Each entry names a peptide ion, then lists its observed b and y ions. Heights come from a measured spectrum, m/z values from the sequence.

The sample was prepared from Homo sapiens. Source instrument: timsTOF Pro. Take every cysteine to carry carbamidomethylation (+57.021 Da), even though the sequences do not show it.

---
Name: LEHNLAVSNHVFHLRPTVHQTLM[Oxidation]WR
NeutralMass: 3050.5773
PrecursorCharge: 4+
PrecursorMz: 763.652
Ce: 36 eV
peak_mz: [380.193, 494.236, 558.283, 607.320, 678.357, 864.457, 919.486, 969.020, 978.500, 983.524, 1033.058, 1094.571, 1115.559]
height: [0.51, 1.00, 0.69, 0.56, 0.42, 0.27, 0.45, 0.73, 0.29, 0.80, 0.60, 0.75, 0.09]
ion: ["b(3)", "b(4)", "b(10)^2", "b(5)", "b(6)", "b(8)", "y(14)^2", "y(15)^2", "b(9)", "b(17)^2", "b(18)^2", "y(17)^2", "b(10)"]

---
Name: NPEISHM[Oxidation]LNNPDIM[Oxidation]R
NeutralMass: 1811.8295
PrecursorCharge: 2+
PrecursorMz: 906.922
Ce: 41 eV
peak_mz: [322.154, 341.146, 435.238, 454.230, 541.262, 647.318, 678.321, 761.361, 825.356, 875.404, 938.440, 988.488, 1135.523, 1166.526, 1272.582, 1359.614, 1378.606]
height: [0.48, 0.91, 0.49, 1.00, 0.45, 0.59, 0.72, 0.56, 0.24, 0.72, 0.43, 0.51, 0.46, 0.12, 0.45, 0.12, 0.52]
ion: ["y(2)", "b(3)", "y(3)", "b(4)", "b(5)", "y(5)", "b(6)", "y(6)", "b(7)", "y(7)", "b(8)", "y(8)", "y(9)", "b(10)", "y(10)", "y(11)", "b(12)"]

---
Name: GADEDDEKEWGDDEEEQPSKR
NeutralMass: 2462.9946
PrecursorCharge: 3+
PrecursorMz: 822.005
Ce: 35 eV
peak_mz: [244.093, 244.153, 373.135, 437.225, 487.299, 488.162, 501.746, 559.260, 603.189, 615.357, 616.773, 645.284, 674.252, 731.766, 732.232, 738.323, 744.400, 802.845, 866.892, 873.442, 925.330, 988.927, 989.359, 989.369, 1002.485, 1046.441, 1110.962, 1117.512, 1145.449, 1168.475, 1203.994, 1462.524]
height: [0.60, 0.81, 0.72, 0.52, 1.00, 0.40, 0.70, 0.61, 0.51, 0.21, 0.84, 0.43, 0.43, 0.45, 0.37, 0.52, 0.63, 0.38, 0.53, 0.32, 0.38, 0.21, 0.23, 0.48, 0.40, 0.44, 0.50, 0.25, 0.21, 0.25, 0.68, 0.47]
ion: ["b(3)", "y(4)^2", "b(4)", "y(7)^2", "y(4)", "b(5)", "y(8)^2", "y(9)^2", "b(6)", "y(5)", "y(10)^2", "y(11)^2", "b(12)^2", "b(13)^2", "b(7)", "y(12)^2", "y(6)", "y(13)^2", "y(14)^2", "y(7)", "b(16)^2", "y(16)^2", "b(17)^2", "b(9)", "y(8)", "y(17)^2", "y(18)^2", "y(9)", "b(20)^2", "y(19)^2", "y(20)^2", "b(13)"]

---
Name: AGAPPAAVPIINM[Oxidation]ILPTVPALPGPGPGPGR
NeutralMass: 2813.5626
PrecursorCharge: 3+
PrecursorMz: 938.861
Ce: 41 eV
peak_mz: [536.283, 635.351, 791.416, 1072.590, 1072.615, 1219.650, 1332.734]
height: [0.54, 0.58, 1.00, 0.70, 0.46, 0.46, 0.14]
ion: ["b(7)", "b(8)", "y(9)", "y(12)", "b(12)", "b(13)", "b(14)"]

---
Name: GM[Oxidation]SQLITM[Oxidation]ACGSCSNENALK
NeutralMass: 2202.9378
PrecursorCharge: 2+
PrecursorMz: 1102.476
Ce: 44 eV
peak_mz: [292.096, 331.234, 420.155, 445.277, 533.239, 574.320, 646.323, 688.362, 747.371, 775.394, 894.406, 965.443, 1022.457, 1079.479, 1239.509, 1310.546, 1558.629]
height: [0.53, 0.45, 0.35, 0.88, 0.49, 0.53, 0.96, 0.31, 1.00, 0.52, 0.83, 0.35, 0.43, 0.85, 0.28, 0.37, 0.36]
ion: ["b(3)", "y(3)", "b(4)", "y(4)", "b(5)", "y(5)", "b(6)", "y(6)", "b(7)", "y(7)", "b(8)", "b(9)", "y(9)", "y(10)", "y(11)", "y(12)", "y(14)"]

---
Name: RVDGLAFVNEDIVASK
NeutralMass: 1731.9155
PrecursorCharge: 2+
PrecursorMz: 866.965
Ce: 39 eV
peak_mz: [234.145, 256.177, 305.182, 371.204, 404.250, 428.225, 517.334, 541.309, 612.346, 632.361, 759.415, 761.404, 858.483, 875.447, 972.526, 1121.584, 1216.596, 1329.680, 1428.748]
height: [0.47, 0.40, 0.71, 1.00, 0.66, 0.32, 0.33, 0.34, 0.13, 0.18, 0.64, 0.27, 0.55, 0.07, 0.18, 0.07, 0.40, 0.16, 0.13]
ion: ["y(2)", "b(2)", "y(3)", "b(3)", "y(4)", "b(4)", "y(5)", "b(5)", "b(6)", "y(6)", "b(7)", "y(7)", "b(8)", "y(8)", "b(9)", "y(10)", "b(11)", "b(12)", "b(13)"]

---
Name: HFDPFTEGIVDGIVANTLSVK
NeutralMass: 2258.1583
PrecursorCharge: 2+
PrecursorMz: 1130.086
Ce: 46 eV
peak_mz: [285.135, 333.213, 400.162, 446.297, 497.214, 547.345, 644.283, 661.388, 745.330, 831.493, 874.373, 931.394, 1001.599, 1044.479, 1143.547, 1215.694, 1258.574, 1328.778]
height: [0.78, 0.18, 0.78, 0.32, 0.43, 0.27, 0.34, 0.33, 0.68, 0.29, 0.44, 1.00, 0.46, 0.41, 0.78, 0.65, 0.14, 0.41]
ion: ["b(2)", "y(3)", "b(3)", "y(4)", "b(4)", "y(5)", "b(5)", "y(6)", "b(6)", "y(8)", "b(7)", "b(8)", "y(10)", "b(9)", "b(10)", "y(12)", "b(11)", "y(13)"]

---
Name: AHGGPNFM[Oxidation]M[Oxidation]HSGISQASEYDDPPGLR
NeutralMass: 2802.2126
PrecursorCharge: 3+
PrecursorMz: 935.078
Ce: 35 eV
peak_mz: [539.330, 654.357, 728.808, 828.356, 932.447, 936.394, 1061.490, 1132.952, 1148.522, 1219.559]
height: [0.39, 0.42, 0.75, 0.83, 1.00, 0.58, 0.29, 0.57, 0.50, 0.44]
ion: ["y(5)", "y(6)", "b(14)^2", "b(16)^2", "y(8)", "b(18)^2", "y(9)", "b(21)^2", "y(10)", "y(11)"]